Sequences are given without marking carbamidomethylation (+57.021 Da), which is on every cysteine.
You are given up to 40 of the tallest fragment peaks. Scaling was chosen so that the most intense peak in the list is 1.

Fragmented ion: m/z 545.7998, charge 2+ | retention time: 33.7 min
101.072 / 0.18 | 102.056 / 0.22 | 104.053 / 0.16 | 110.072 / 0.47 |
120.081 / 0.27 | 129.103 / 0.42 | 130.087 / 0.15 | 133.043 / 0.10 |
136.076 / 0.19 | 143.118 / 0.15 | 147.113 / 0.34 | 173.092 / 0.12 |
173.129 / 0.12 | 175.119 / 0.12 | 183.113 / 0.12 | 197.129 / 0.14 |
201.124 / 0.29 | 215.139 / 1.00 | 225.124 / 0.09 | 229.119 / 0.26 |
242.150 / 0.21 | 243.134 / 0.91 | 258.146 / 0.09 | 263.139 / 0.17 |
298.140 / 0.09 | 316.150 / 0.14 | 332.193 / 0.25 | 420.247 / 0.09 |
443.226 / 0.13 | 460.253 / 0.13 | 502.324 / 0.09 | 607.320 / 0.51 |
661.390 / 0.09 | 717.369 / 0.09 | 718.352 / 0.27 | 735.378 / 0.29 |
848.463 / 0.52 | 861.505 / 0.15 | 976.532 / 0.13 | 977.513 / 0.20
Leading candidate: LEIQFQGQK, 0.99
Modified residues: none; Formula: C49H79N13O15; Theoretical neutral mass: 1089.5819 Da; Error: +2.9 ppm; Explained intensity: 66%; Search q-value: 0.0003; Neutral mass: 1089.585 Da
Annotation:
y_1 +K: 147.11
y_3 +GQ: 332.19
y_4 +Q: 460.25
y_5 +F: 607.32
y_6 +Q: 735.38
y_7 +I: 848.46
y_8 +E: 977.51
b_2 +LE: 243.13
y_1-H2O: 129.10
y_1-NH3: 130.09
y_2-NH3: 258.15
y_4-NH3: 443.23
y_6-NH3: 718.35
b_2-H2O: 225.12
a_2: 215.14
internal IQ: 242.15
immonium Q: 101.07
immonium E: 102.06
immonium F: 120.08

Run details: Taxon: Actinia fragacea. Proteolytic enzyme: trypsin. Fragmentation: HCD; instrument: Q Exactive HF.